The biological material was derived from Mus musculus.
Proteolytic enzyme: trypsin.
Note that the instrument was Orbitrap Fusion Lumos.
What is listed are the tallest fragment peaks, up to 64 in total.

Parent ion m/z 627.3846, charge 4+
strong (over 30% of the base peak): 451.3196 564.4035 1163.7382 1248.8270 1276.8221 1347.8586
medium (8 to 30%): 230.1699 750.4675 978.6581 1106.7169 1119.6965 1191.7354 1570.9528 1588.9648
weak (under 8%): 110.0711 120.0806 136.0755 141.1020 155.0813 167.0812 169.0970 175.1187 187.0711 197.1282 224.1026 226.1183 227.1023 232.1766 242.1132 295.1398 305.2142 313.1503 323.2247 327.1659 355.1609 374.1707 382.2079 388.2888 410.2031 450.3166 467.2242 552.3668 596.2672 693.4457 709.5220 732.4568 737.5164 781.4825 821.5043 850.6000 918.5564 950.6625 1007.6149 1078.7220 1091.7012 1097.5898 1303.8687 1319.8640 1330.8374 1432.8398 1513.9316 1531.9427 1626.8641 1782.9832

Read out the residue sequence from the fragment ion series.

The 4+ precursor ion, m/z 627.3846, has neutral mass 2505.509 Da.

From the C-terminus, the y series, with water plus one proton (19.018) as its origin:
y1 451.3196: +432.3018 = K(+304.21)
y2 564.4035: +113.0839 = L/I
y3 693.4457: +129.0422 = E
y4 750.4675: +57.0218 = G
y5 821.5043: +71.0368 = A
y6 918.5564: +97.0521 = P
Beyond the last y ion, up to the whole peptide (MH+): 1587.96 = a gap of unknown composition

b series, N-terminal end first, starting from the mass of a proton (1.007):
b1 737.5164: +736.5091 = K(+304.21) with the terminal +304.21
b2 850.6000: +113.0836 = L/I
b3 978.6581: +128.0581 = Q
b4 1106.7169: +128.0588 = Q
b5 1163.7382: +57.0213 = G
b6 1276.8221: +113.0839 = L/I
b7 1347.8586: +71.0365 = A
b9 1531.9427: +184.0841 = a gap (could be P + S, in either order)
b10 1588.9648: +57.0221 = G

What the steps support is [TMTpro]-K[TMTpro]LQQGLA<gap 184.0841>GPAGELK[TMTpro]; they leave the rest open. Mass does not tell L from I, so L stands for either.

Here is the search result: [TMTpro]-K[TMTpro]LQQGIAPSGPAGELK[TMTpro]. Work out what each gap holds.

- PS: calculated 184.085, observed 184.0841
Total: 2505.510 Da calculated, 2505.509 Da from the precursor.

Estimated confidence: 0.99
Assignments: 451.3196: y1; 564.4035: y2; 693.4457: y3; 750.4675: y4; 821.5043: y5; 918.5564: y6; 737.5164: b1; 850.6000: b2; 978.6581: b3; 1106.7169: b4; 1163.7382: b5; 1276.8221: b6; 1347.8586: b7; 1531.9427: b9; 1588.9648: b10; 732.4568: y4-H2O; 1330.8374: b7-NH3; 1513.9316: b9-H2O; 1570.9528: b10-H2O; 709.5220: a1; 950.6625: a3; 1078.7220: a4; 1248.8270: a6; 1319.8640: a7; 141.1020: internal-AP-CO; 155.0813: internal-GP; 169.0970: internal-AP; 187.0711: internal-GE; 224.1026: internal-PSG-H2O; 226.1183: internal-GPA; 242.1132: internal-PSG; 313.1503: internal-APSG; 355.1609: internal-PAGE; 410.2031: internal-PSGPA; 467.2242: internal-PSGPAG; 305.2142: tag ion